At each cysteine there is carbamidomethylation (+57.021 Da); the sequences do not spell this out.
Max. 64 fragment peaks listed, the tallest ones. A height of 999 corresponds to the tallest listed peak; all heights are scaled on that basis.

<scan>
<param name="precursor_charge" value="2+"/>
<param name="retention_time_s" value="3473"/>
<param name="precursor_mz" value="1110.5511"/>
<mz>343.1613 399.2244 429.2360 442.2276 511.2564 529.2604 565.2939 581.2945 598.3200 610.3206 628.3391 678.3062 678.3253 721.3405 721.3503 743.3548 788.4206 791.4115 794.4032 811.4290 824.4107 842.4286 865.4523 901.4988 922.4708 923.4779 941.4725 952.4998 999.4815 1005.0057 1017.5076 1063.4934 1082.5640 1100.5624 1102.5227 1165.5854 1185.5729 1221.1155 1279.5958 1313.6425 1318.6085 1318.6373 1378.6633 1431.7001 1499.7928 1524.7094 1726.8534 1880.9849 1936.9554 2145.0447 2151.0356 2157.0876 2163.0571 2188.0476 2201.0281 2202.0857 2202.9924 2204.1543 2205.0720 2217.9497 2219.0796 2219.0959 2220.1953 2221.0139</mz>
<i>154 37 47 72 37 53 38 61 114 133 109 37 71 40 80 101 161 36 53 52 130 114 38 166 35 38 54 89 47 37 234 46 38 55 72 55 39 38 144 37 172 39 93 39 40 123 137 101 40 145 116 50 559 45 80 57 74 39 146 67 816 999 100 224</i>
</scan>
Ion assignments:
678.3253 → y6
791.4115 → y7 +L
1017.5076 → y9 +PE
1279.5958 → y11 +DF
1378.6633 → y12 +V
343.1613 → b3 +DNI
442.2276 → b4 +V
529.2604 → b5 +S
628.3391 → b6 +V
743.3548 → b7 +D
842.4286 → b8 +V
999.4815 → y9-18
511.2564 → b5-18
610.3206 → b6-18
824.4107 → b8-18
923.4779 → b9-18
1185.5729 → b11-18
Sequence: DNIVSVDVVDFPELGM[+15.9949]EAVR
Posterior probability: 0.99
Other contenders: none
Modifications: oxidation on M16 | Molecular formula: C96H154N24O34S | Calculated monoisotopic mass: 2219.0780 Da | Error: +4.3 ppm | Cleavages seen: 10 of 19 | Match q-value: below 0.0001

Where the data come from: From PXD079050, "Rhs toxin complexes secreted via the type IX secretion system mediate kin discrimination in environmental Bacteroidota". Derived from Chryseobacterium nematophagum. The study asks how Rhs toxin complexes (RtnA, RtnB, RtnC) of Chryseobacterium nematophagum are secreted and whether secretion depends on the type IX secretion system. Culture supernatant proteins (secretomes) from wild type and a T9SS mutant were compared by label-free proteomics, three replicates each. Conditions of this sample: material: culture supernatant (secreted proteins); time: overnight culture; extract: TCA precipitation. Protein digestion was performed with trypsin. Source instrument: timsTOF HT.